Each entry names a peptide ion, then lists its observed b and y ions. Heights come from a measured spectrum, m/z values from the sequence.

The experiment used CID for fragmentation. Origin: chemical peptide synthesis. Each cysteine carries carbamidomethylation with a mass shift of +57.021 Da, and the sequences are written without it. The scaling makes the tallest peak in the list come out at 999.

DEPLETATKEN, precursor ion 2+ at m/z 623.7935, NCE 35
* 245.08 -> 40 = b2
* 262.10 -> 31 = y2
* 342.13 -> 10 = b3
* 390.20 -> 72 = y3
* 453.23 -> 1 = y8++
* 455.21 -> 25 = b4
* 491.25 -> 100 = y4
* 493.25 -> 64 = b9++
* 501.76 -> 999 = y9++
* 557.77 -> 42 = b10++
* 562.28 -> 71 = y5
* 566.28 -> 29 = y10++
* 584.26 -> 100 = b5
* 663.33 -> 149 = y6
* 685.30 -> 52 = b6
* 756.34 -> 64 = b7
* 792.37 -> 76 = y7
* 857.39 -> 82 = b8
* 905.46 -> 14 = y8
* 985.48 -> 104 = b9
* 1002.51 -> 103 = y9
* 1114.53 -> 181 = b10

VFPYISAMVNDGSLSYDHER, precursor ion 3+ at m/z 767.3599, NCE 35
* 221.11 -> 1 = y3++
* 247.14 -> 30 = b2
* 304.16 -> 3 = y2
* 344.20 -> 5 = b3
* 360.16 -> 2 = y5++
* 403.68 -> 5 = y6++
* 441.22 -> 4 = y3
* 460.22 -> 4 = y7++
* 503.73 -> 3 = y8++
* 507.26 -> 9 = b4
* 532.24 -> 19 = y9++
* 556.25 -> 4 = y4
* 589.76 -> 6 = y10++
* 620.34 -> 37 = b5
* 646.78 -> 43 = y11++
* 696.31 -> 49 = y12++
* 707.38 -> 22 = b6
* 761.83 -> 2 = y13++
* 778.41 -> 7 = b7
* 797.35 -> 67 = y14++
* 806.34 -> 9 = y6
* 840.87 -> 183 = y15++
* 897.41 -> 126 = y16++
* 909.45 -> 14 = b8
* 919.43 -> 8 = y7
* 978.94 -> 58 = y17++
* 998.96 -> 7 = b18++
* 1006.46 -> 2 = y8
* 1008.52 -> 12 = b9
* 1027.47 -> 999 = y18++
* 1063.48 -> 11 = y9
* 1063.48 -> 11 = b19++
* 1122.57 -> 3 = b10
* 1178.51 -> 1 = y10
* 1237.59 -> 4 = b11
* 1292.55 -> 3 = y11
* 1294.61 -> 1 = b12

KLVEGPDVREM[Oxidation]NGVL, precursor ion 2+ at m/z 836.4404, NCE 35
* 242.19 -> 6 = b2
* 288.19 -> 2 = y3
* 341.25 -> 62 = b3
* 370.20 -> 6 = b7++
* 402.23 -> 3 = y4
* 467.24 -> 4 = y8++
* 470.30 -> 136 = b4
* 527.32 -> 69 = b5
* 549.27 -> 10 = y5
* 562.31 -> 7 = b10++
* 573.28 -> 5 = y10++
* 601.80 -> 26 = y11++
* 624.37 -> 15 = b6
* 635.83 -> 43 = b11++
* 666.32 -> 23 = y12++
* 678.31 -> 18 = y6
* 692.85 -> 100 = b12++
* 721.36 -> 159 = b13++
* 739.40 -> 999 = b7
* 770.89 -> 695 = b14++
* 772.39 -> 114 = y14++
* 838.47 -> 7 = b8
* 933.48 -> 656 = y8
* 994.57 -> 52 = b9
* 1048.51 -> 23 = y9
* 1123.61 -> 63 = b10
* 1145.56 -> 214 = y10
* 1202.58 -> 606 = y11
* 1270.65 -> 21 = b11
* 1331.63 -> 212 = y12
* 1384.69 -> 4 = b12
* 1430.69 -> 135 = y13
* 1441.71 -> 2 = b13
* 1540.78 -> 1 = b14
* 1543.78 -> 53 = y14

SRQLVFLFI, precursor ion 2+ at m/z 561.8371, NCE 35
* 243.15 -> 10 = b4++
* 244.14 -> 12 = b2
* 279.17 -> 226 = y2
* 392.25 -> 70 = y3
* 422.76 -> 47 = b7++
* 485.28 -> 27 = b4
* 496.29 -> 999 = b8++
* 518.32 -> 18 = y8++
* 539.32 -> 356 = y4
* 584.35 -> 296 = b5
* 638.39 -> 21 = y5
* 731.42 -> 150 = b6
* 844.50 -> 342 = b7
* 879.53 -> 14 = y7
* 991.57 -> 33 = b8

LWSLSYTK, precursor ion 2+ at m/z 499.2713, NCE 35
* 147.11 -> 3 = y1
* 248.16 -> 10 = y2
* 249.63 -> 1 = y4++
* 300.17 -> 419 = b2
* 306.17 -> 1 = y5++
* 387.20 -> 33 = b3
* 411.22 -> 16 = y3
* 442.73 -> 18 = y7++
* 587.32 -> 7 = b5
* 611.34 -> 52 = y5
* 698.37 -> 999 = y6
* 750.38 -> 3 = b6
* 851.43 -> 9 = b7
* 884.45 -> 48 = y7

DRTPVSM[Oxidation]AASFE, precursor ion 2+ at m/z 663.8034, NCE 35
* 272.14 -> 39 = b2
* 295.13 -> 454 = y2
* 373.18 -> 81 = b3
* 382.16 -> 269 = y3
* 402.19 -> 16 = b7++
* 437.71 -> 41 = b8++
* 453.20 -> 117 = y4
* 470.24 -> 22 = b4
* 473.23 -> 159 = b9++
* 516.74 -> 281 = b10++
* 524.24 -> 360 = y5
* 569.30 -> 438 = b5
* 590.28 -> 931 = b11++
* 606.29 -> 395 = y11++
* 656.34 -> 62 = b6
* 671.27 -> 38 = y6
* 758.30 -> 333 = y7
* 803.37 -> 252 = b7
* 857.37 -> 19 = y8
* 874.41 -> 240 = b8
* 945.45 -> 999 = b9
* 954.42 -> 148 = y9
* 1032.48 -> 860 = b10
* 1055.47 -> 69 = y10
* 1179.55 -> 147 = b11
* 1211.57 -> 1 = y11

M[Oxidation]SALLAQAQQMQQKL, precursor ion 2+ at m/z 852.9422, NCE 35
* 235.07 -> 8 = b2
* 260.20 -> 149 = y2
* 306.11 -> 145 = b3
* 388.26 -> 190 = y3
* 419.20 -> 204 = b4
* 452.24 -> 14 = y7++
* 516.31 -> 451 = y4
* 532.28 -> 420 = b5
* 587.31 -> 65 = y10++
* 603.32 -> 350 = b6
* 647.35 -> 678 = y5
* 700.39 -> 84 = y12++
* 731.38 -> 639 = b7
* 735.91 -> 168 = y13++
* 775.41 -> 519 = y6
* 779.42 -> 312 = y14++
* 787.39 -> 999 = b14++
* 802.41 -> 592 = b8

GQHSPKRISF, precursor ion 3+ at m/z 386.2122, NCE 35
* 162.08 -> 1 = b3++
* 166.09 -> 103 = y1
* 186.09 -> 213 = b2
* 253.12 -> 46 = y2
* 254.12 -> 14 = b5++
* 261.66 -> 2 = y4++
* 318.17 -> 59 = b6++
* 323.15 -> 48 = b3
* 325.70 -> 200 = y5++
* 366.20 -> 26 = y3
* 396.22 -> 22 = b7++
* 410.18 -> 53 = b4
* 417.75 -> 599 = y7++
* 452.76 -> 26 = b8++
* 486.27 -> 999 = y8++
* 496.28 -> 173 = b9++
* 507.23 -> 5 = b5
* 522.30 -> 56 = y4
* 550.30 -> 7 = y9++
* 635.33 -> 4 = b6
* 650.40 -> 12 = y5
* 747.45 -> 135 = y6
* 834.48 -> 22 = y7
* 991.54 -> 1 = b9

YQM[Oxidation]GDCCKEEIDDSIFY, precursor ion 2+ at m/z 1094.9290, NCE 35
* 329.15 -> 74 = y2
* 439.16 -> 53 = b3
* 442.23 -> 20 = y3
* 496.19 -> 17 = b4
* 529.27 -> 30 = y4
* 530.19 -> 22 = b8++
* 611.21 -> 103 = b5
* 629.80 -> 26 = y10++
* 644.29 -> 26 = y5
* 659.23 -> 23 = b10++
* 715.77 -> 27 = b11++
* 759.32 -> 75 = y6
* 771.24 -> 49 = b6
* 773.29 -> 111 = b12++
* 789.83 -> 31 = y12++
* 830.80 -> 103 = b13++
* 847.34 -> 63 = y13++
* 872.40 -> 93 = y7
* 874.32 -> 556 = b14++
* 930.86 -> 215 = b15++
* 931.27 -> 999 = b7
* 949.37 -> 174 = y15++
* 1001.45 -> 38 = y8
* 1013.40 -> 22 = y16++
* 1059.37 -> 167 = b8
* 1130.49 -> 16 = y9
* 1188.41 -> 68 = b9
* 1258.58 -> 40 = y10
* 1317.45 -> 112 = b10
* 1418.61 -> 34 = y11
* 1430.54 -> 232 = b11
* 1545.57 -> 56 = b12
* 1578.65 -> 53 = y12
* 1660.59 -> 65 = b13
* 1693.67 -> 4 = y13
* 1747.62 -> 31 = b14
* 1750.69 -> 46 = y14
* 1860.71 -> 22 = b15
* 1897.73 -> 8 = y15

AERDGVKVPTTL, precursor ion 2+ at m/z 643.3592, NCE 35
* 201.09 -> 1 = b2
* 233.15 -> 71 = y2
* 334.20 -> 23 = y3
* 357.19 -> 44 = b3
* 378.70 -> 2 = b7++
* 428.24 -> 71 = b8++
* 431.25 -> 603 = y4
* 465.27 -> 10 = y9++
* 472.22 -> 99 = b4
* 476.76 -> 34 = b9++
* 527.29 -> 112 = b10++
* 529.24 -> 12 = b5
* 530.32 -> 150 = y5
* 543.32 -> 98 = y10++
* 577.81 -> 366 = b11++
* 607.84 -> 64 = y11++
* 628.30 -> 112 = b6
* 658.41 -> 42 = y6
* 756.40 -> 175 = b7
* 757.48 -> 44 = y7
* 814.50 -> 53 = y8
* 855.47 -> 999 = b8
* 929.53 -> 10 = y9
* 952.52 -> 13 = b9
* 1053.57 -> 11 = b10
* 1085.63 -> 4 = y10
* 1154.62 -> 8 = b11

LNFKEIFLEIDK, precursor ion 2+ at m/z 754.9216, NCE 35
* 228.13 -> 26 = b2
* 262.14 -> 65 = y2
* 373.22 -> 14 = b6++
* 375.20 -> 108 = b3
* 375.22 -> 108 = y3
* 439.26 -> 78 = y7++
* 446.75 -> 3 = b7++
* 503.29 -> 56 = b8++
* 503.30 -> 56 = b4
* 504.27 -> 87 = y4
* 567.81 -> 46 = b9++
* 567.82 -> 46 = y9++
* 617.35 -> 102 = y5
* 624.36 -> 167 = b10++
* 632.34 -> 140 = b5
* 641.36 -> 379 = y10++
* 698.38 -> 286 = y11++
* 745.42 -> 999 = b6
* 764.42 -> 155 = y6
* 877.50 -> 228 = y7
* 892.49 -> 69 = b7
* 1005.58 -> 99 = b8
* 1006.55 -> 410 = y8
* 1134.62 -> 231 = b9
* 1134.64 -> 231 = y9
* 1247.70 -> 117 = b10
* 1281.71 -> 91 = y10
* 1362.73 -> 58 = b11
* 1395.75 -> 4 = y11

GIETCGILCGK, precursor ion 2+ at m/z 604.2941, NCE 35
* 171.11 -> 12 = b2
* 204.13 -> 130 = y2
* 300.16 -> 91 = b3
* 324.18 -> 2 = y6++
* 364.16 -> 610 = y3
* 401.20 -> 125 = b4
* 454.72 -> 58 = y8++
* 477.25 -> 999 = y4
* 519.24 -> 581 = y9++
* 561.23 -> 215 = b5
* 575.78 -> 75 = y10++
* 590.33 -> 90 = y5
* 618.26 -> 30 = b6
* 647.35 -> 553 = y6
* 731.34 -> 410 = b7
* 807.39 -> 443 = y7
* 844.42 -> 420 = b8
* 908.43 -> 726 = y8
* 1004.45 -> 301 = b9
* 1037.48 -> 307 = y9
* 1061.48 -> 53 = b10
* 1150.56 -> 1 = y10

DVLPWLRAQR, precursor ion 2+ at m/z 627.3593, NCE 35
* 175.12 -> 1 = y1
* 215.10 -> 30 = b2
* 303.18 -> 6 = y2
* 322.20 -> 3 = y5++
* 328.19 -> 6 = b3
* 374.21 -> 26 = y3
* 415.24 -> 1 = y6++
* 425.24 -> 5 = b4
* 440.76 -> 1 = b7++
* 463.77 -> 193 = y7++
* 476.27 -> 1 = b8++
* 520.31 -> 85 = y8++
* 530.32 -> 7 = y4
* 540.30 -> 2 = b9++
* 569.85 -> 999 = y9++
* 611.32 -> 5 = b5
* 643.40 -> 4 = y5
* 724.40 -> 5 = b6
* 829.48 -> 7 = y6
* 880.50 -> 15 = b7
* 926.53 -> 51 = y7
* 951.54 -> 7 = b8
* 1039.62 -> 2 = y8
* 1079.60 -> 61 = b9
* 1138.68 -> 1 = y9